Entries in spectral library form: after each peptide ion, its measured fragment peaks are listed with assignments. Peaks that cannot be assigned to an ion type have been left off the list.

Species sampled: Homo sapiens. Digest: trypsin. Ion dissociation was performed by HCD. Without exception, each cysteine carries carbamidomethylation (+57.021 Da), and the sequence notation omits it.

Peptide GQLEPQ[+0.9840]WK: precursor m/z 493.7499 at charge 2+
129.102 6 y1-H2O
130.086 5 y1-NH3
147.113 9 y1
158.092 4 a2
159.091 9 immonium W
169.061 41 b2-NH3
186.087 75 b2
199.107 2 internal EP-CO
215.139 6 internal LE-CO
227.102 15 internal EP
243.133 8 internal LE
299.171 10 b3
315.181 4 y2-H2O
316.165 6 y2-NH3
333.191 54 y2
411.188 2 b4-NH3
413.182 11 internal PQ[+0.9840]W
444.224 6 y3-H2O
456.238 6 y7-H2O++
462.235 5 y3
541.276 5 y4-H2O
559.287 100 y4
670.320 23 y5-H2O
688.331 17 y5
801.414 49 y6
912.450 2 y7-NH3
Estimated probability: 0.99

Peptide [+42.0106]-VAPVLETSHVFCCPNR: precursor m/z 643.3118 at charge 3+
110.072 25 immonium H
114.092 35 a1
120.081 100 immonium F
142.087 53 b1
175.119 30 y1
213.124 20 b2
268.167 18 internal APV
310.180 8 b3
310.213 12 internal PVL
386.215 20 y3
439.253 6 internal PVLE
546.247 20 y4
706.278 39 y5
760.348 10 y12++
853.345 96 y6
858.406 10 y14++
952.417 36 y7
1089.472 18 y8
1176.515 13 y9
1277.563 9 y10
Estimated probability: 0.99